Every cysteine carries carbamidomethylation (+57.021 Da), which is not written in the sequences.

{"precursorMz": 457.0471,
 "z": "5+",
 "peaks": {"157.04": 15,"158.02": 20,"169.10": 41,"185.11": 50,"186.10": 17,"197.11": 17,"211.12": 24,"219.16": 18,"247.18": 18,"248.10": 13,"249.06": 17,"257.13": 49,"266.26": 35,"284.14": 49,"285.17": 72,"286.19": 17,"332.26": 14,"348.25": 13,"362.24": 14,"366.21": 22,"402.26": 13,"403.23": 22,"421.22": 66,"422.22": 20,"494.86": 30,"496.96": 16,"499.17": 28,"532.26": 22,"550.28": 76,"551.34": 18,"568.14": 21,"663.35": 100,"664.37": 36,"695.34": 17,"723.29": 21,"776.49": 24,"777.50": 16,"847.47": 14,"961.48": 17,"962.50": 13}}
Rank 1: HFVDSHHQK[Label:13C(6)15N(2)]PVNAIIEHVR[Label:13C(6)15N(4)] (99%)
Modified residues: a heavy SILAC label on K9 and a heavy SILAC label on R19; Chemical formula: C89[13C]12H155N27[15N]6O27; Theoretical neutral mass: 2280.1995 Da; Error: -0.2 ppm; Explained intensity: 75%; Bond coverage: 12 of 18; Organism: Homo sapiens; Order not shown by the fragments: H1-F2, V3-D4, S5-H6, H7-Q8, K9-V11
Peak assignments:
y1 185.11
y3++ 211.12
a2 257.13
y2 284.14
b2 285.17
y5++ 332.26
b6++ 362.24
b3-H2O 366.21
y3-H2O 403.23
y3 421.22
y3 iso1 422.22
b8++ 494.86
b4 499.17
y4-H2O 532.26
y4 550.28
y4 iso1 551.34
b5-H2O 568.14
y5 663.35
y5 iso1 664.37
a6 695.34
b6 723.29
y6 776.49
y7 847.47
y8 961.48
y8 iso1 962.50

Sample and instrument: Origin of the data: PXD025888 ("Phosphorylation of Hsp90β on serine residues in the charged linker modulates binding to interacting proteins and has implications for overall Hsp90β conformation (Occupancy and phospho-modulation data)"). Species of origin: Homo sapiens. Mass spectrometer used: Orbitrap Fusion. Fragments were measured at unit resolution, so match them within 0.5 m/z.